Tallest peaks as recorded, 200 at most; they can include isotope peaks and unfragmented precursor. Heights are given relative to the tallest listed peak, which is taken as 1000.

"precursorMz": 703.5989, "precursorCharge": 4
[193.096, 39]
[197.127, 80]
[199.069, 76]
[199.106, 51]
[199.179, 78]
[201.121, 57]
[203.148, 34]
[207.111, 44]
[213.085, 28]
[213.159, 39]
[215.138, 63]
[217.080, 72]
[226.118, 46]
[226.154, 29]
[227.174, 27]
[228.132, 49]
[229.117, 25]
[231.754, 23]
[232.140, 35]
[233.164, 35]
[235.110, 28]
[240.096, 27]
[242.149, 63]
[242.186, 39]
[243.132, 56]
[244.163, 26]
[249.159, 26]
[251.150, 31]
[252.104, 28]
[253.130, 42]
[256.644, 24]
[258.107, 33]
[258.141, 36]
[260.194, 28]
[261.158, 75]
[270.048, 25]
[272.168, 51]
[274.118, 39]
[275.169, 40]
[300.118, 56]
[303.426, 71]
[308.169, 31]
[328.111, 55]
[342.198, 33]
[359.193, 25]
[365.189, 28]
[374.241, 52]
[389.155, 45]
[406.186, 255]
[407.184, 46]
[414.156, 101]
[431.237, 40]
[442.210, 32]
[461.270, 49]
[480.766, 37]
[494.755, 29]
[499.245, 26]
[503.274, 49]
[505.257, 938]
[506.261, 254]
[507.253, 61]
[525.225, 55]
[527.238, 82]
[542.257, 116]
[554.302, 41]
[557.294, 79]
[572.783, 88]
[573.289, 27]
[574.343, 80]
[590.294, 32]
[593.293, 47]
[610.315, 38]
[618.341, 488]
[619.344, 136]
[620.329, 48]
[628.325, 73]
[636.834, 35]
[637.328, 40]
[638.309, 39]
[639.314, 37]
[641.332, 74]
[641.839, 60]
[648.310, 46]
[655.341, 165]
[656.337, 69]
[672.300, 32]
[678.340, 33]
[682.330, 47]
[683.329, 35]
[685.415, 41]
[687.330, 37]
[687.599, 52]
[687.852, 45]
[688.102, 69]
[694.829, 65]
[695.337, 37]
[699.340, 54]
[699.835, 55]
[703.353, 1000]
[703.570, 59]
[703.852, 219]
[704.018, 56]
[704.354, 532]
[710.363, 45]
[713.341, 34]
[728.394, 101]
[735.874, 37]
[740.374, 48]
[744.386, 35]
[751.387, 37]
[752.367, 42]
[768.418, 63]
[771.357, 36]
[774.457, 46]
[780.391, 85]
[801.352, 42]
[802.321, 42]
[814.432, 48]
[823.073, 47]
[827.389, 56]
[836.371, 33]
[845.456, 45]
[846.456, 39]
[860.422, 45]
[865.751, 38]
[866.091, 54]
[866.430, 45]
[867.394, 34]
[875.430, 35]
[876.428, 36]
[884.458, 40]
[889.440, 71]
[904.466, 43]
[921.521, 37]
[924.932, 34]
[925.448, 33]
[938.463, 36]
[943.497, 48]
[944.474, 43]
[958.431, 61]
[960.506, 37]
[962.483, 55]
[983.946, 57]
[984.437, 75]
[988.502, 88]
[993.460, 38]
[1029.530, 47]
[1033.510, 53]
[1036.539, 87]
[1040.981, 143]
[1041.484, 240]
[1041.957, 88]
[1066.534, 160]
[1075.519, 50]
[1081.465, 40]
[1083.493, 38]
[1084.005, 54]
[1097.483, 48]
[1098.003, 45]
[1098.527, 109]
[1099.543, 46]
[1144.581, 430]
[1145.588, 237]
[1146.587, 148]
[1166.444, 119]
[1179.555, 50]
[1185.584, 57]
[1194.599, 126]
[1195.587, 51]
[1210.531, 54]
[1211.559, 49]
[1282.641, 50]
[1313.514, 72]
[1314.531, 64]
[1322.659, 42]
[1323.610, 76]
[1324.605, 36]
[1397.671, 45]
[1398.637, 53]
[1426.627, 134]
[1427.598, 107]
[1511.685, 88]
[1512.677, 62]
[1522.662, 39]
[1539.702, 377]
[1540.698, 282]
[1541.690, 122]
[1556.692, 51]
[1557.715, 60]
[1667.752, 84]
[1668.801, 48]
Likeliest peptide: DTEQYEREDFLIKPSDNLIVC[+71.0371]GR
Estimated probability: 70%
Runners-up: n/a
Observed mass: 2810.366 Da
Peak annotations: 199.069 b2-H2O, 199.179 int(LI-CO), 213.159 int(IV), 217.080 b2, 226.154 int(KP), 227.174 int(LI), 228.132 int(NL), 232.140 y2, 233.164 int(FL-CO), 240.096 int(EQ-H2O), 242.186 int(IK), 253.130 y4++, 258.107 int(EQ), 261.158 int(FL), 274.118 int(VC[+71.0371]), 300.118 int(PSD), 328.111 b3-H2O, 374.241 int(FLI), 389.155 y3-NH3, 406.186 y3, 505.257 y4, 506.261 y4 isotope, 572.783 y10++, 573.289 y10++ isotope, 618.341 y5, 619.344 y5 isotope, 628.325 y11-NH3++, 636.834 y11++, 699.340 precursor-NH3++++, 845.456 y7, 846.456 y7 isotope, 865.751 y21+++, 866.091 y21+++ isotope, 866.430 y21+++ 2nd isotope, 960.506 y8, 983.946 b16++, 1029.530 y9-H2O, 1040.981 b17++, 1041.484 b17++ isotope, 1144.581 y10, 1145.588 y10 isotope, 1146.587 y10 2nd isotope, 1166.444 b9, 1194.599 b20-H2O++, 1313.514 b10, 1426.627 b11, 1522.662 b12-NH3, 1539.702 b12, 1540.698 b12 isotope, 1541.690 b12 2nd isotope, 1667.752 b13

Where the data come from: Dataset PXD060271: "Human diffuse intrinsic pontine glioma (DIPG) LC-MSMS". In terms of species, the sample is from Homo sapiens. Sample conditions: material: cells; extract: anti-Flag immunoprecipitation. Proteins were cut into peptides with trypsin. Instrument and fragmentation method: Q Exactive HF, HCD.